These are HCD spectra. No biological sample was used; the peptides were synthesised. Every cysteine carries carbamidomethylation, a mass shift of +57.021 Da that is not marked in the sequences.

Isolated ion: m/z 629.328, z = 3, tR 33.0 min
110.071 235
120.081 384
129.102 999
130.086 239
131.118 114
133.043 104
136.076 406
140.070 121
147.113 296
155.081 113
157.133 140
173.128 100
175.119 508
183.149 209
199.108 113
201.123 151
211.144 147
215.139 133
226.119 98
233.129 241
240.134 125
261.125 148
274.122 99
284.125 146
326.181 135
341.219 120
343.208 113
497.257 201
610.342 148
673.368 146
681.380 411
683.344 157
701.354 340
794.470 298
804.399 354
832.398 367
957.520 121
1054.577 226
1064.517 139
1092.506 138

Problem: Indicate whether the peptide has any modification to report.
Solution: No reportable modification.

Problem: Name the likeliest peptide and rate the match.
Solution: RSVPSSSMPYLALAHNR
Confidence in the match: 0.99
Alternatives: none

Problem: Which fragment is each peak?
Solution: imm. H at 110.071, imm. Y at 136.076, y1 at 175.119, b3-NH3 at 326.181, b3 at 343.208, y4 at 497.257, y5 at 610.342, y6 at 681.380, b7-H2O at 683.344, b7 at 701.354, y7 at 794.470, a8 at 804.399, b8 at 832.398, y8 at 957.520, y9 at 1054.577, a10 at 1064.517, b10 at 1092.506